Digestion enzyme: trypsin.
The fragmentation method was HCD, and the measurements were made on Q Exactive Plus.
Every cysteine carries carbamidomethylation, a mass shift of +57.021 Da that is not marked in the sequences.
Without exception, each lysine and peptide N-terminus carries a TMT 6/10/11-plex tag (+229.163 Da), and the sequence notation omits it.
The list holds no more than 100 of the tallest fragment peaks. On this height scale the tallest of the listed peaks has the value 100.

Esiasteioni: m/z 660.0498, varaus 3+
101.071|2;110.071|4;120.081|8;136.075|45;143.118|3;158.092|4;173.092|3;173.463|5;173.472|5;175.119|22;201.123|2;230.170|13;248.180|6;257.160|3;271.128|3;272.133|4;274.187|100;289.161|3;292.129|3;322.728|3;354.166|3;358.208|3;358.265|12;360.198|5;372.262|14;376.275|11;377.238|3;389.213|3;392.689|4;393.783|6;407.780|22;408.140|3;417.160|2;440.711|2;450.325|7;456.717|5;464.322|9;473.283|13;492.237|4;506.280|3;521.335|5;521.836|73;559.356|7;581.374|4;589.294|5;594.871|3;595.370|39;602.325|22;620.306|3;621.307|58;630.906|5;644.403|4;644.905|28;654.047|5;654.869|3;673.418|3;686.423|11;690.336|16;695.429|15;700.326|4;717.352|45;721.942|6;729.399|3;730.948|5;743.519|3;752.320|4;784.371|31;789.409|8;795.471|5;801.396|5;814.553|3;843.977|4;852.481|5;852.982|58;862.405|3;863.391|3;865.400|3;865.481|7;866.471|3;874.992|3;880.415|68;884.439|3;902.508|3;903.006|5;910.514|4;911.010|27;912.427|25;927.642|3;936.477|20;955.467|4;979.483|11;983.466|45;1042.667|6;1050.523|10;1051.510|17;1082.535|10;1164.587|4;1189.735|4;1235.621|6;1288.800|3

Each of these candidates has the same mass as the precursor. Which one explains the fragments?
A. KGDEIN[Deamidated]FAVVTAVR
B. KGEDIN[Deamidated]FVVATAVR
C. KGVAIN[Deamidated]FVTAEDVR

C, KGVAIN[Deamidated]FVTAEDVR. Matched fragment ions of the b and y series: 6 for A, 5 for B and 28 for C.

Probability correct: 99%
Assignments:
| m/z | ion |
|---|---|
| 120.081 | F immonium |
| 158.092 | y1-NH3 |
| 173.092 | internal-TA |
| 175.119 | y1 |
| 201.123 | internal-VT |
| 230.170 | intact tag |
| 257.160 | y2-NH3 |
| 274.187 | y2 |
| 322.728 | b2²⁺ |
| 372.262 | b3²⁺ |
| 389.213 | y3 |
| 407.780 | b4²⁺ |
| 417.160 | internal-TAED |
| 464.322 | b5²⁺ |
| 521.836 | b6²⁺ |
| 589.294 | y5 |
| 595.370 | b7²⁺ |
| 644.905 | b8²⁺ |
| 654.047 | prec-H2O³⁺ |
| 686.423 | b9-H2O²⁺ |
| 690.336 | y6 |
| 695.429 | b9²⁺ |
| 721.942 | b10-H2O²⁺ |
| 730.948 | b10²⁺ |
| 743.519 | b3 |
| 789.409 | y7 |
| 795.471 | b11²⁺ |
| 814.553 | b4 |
| 843.977 | b12-H2O²⁺ |
| 852.982 | b12²⁺ |
| 902.508 | b13²⁺ |
| 903.006 | b13²⁺ iso1 |
| 927.642 | b5 |
| 936.477 | y8 |
| 1042.667 | b6 |
| 1051.510 | y9 |
| 1164.587 | y10 |
| 1189.735 | b7 |
| 1235.621 | y11 |
| 1288.800 | b8 |